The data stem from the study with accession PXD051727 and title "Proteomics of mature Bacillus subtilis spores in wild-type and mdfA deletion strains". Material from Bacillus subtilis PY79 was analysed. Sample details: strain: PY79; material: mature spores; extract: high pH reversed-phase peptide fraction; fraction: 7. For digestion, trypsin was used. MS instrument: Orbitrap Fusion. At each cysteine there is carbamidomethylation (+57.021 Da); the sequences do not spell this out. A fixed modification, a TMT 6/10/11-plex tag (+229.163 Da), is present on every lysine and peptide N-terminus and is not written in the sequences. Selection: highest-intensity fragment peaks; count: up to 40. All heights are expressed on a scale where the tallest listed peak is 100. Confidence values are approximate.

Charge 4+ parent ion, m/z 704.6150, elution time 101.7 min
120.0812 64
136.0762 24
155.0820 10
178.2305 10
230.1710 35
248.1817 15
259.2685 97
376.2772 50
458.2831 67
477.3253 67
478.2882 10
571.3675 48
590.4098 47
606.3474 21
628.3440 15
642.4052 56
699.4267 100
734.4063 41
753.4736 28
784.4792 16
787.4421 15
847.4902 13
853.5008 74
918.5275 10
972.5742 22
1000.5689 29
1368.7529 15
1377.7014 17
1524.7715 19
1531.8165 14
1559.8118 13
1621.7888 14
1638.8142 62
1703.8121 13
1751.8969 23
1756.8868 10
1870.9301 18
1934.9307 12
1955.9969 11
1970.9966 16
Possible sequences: unknown